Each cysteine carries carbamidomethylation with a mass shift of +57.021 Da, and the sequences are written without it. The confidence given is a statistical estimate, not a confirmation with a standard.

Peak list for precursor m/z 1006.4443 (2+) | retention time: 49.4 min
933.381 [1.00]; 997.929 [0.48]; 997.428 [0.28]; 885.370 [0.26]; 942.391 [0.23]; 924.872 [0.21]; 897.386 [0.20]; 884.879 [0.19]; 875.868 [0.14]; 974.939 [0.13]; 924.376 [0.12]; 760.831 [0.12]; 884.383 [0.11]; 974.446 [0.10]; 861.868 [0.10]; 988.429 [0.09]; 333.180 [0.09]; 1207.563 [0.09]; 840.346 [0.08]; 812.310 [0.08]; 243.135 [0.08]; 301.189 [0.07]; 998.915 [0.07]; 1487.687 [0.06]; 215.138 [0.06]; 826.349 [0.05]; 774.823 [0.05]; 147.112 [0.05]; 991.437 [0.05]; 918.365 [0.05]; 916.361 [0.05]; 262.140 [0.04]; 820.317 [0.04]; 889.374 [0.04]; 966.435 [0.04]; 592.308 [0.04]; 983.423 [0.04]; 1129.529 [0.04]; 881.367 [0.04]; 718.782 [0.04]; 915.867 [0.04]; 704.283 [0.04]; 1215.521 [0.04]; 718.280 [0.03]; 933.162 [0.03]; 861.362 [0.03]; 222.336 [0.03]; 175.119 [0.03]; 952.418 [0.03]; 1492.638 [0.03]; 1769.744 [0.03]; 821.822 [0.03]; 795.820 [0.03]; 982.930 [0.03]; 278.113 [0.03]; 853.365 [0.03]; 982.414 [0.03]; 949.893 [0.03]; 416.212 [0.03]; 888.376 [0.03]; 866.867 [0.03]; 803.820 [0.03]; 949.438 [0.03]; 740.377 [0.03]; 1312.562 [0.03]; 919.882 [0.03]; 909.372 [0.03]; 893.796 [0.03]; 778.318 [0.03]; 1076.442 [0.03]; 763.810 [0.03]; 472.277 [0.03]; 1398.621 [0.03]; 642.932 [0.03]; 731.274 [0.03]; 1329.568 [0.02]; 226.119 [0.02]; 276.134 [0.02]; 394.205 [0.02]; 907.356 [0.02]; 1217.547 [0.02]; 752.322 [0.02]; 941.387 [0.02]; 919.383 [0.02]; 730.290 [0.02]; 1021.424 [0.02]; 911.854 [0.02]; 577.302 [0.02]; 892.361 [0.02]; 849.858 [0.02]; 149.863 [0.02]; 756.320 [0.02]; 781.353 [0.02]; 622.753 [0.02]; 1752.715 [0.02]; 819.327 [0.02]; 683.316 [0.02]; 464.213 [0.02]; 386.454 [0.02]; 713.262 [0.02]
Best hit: unidentified

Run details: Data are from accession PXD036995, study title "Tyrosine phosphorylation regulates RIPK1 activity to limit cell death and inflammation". Sample from Homo sapiens. Recorded for this sample: strain: HEK293T; material: cells; genotype: overexpression of Flag-tagged human RIPK1; treatment: anti-Flag pull-down of Flag-RIPK1; extract: anti-Flag immunoprecipitate, in-gel tryptic digest. Enzyme: trypsin. Mass spectrometer Orbitrap Fusion, fragmentation HCD.